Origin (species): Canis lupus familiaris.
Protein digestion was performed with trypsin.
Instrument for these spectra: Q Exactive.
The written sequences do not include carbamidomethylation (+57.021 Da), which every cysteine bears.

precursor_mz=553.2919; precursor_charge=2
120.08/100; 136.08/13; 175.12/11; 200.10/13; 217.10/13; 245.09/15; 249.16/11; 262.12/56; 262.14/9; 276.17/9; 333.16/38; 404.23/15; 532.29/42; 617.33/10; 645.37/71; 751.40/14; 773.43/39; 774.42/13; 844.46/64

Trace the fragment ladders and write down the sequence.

The 2+ precursor ion, m/z 553.2919, has neutral mass 1104.569 Da.

With water plus a proton (19.018) as the starting point, the y ladder from the C-terminus reads:
y1 175.12: +156.10 = R
y2 276.17: +101.05 = T
y3 404.23: +128.06 = Q
y4 532.29: +128.06 = Q
y5 645.37: +113.08 = L/I
y6 773.43: +128.06 = Q
y7 844.46: +71.03 = A
From the last y ion to the whole peptide (MH+): 261.12 = perhaps F + N (order unknown)

Starting from a proton (1.007), the b series reads from the N-terminus:
b2 262.12: +261.11 = perhaps F + N (order unknown)
b3 333.16: +71.04 = A

Combined: {261.11}AQLQQTR. These steps give only the mass of each gap. Read L as L or I.

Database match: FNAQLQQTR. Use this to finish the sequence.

The gap of 261.11 is FN, calculated 261.111.
Its calculated mass is 1104.568 Da, and the precursor gives 1104.569.

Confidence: 0.99
Peak annotations:
- 120.08: imm(F)
- 645.37: y5
- 844.46: y7
- 262.12: b2
- 532.29: y4
- 773.43: y6
- 333.16: b3
- 404.23: y3
- 245.09: b2-NH3
- 200.10: int(AQ)
- 175.12: y1
- 276.17: y2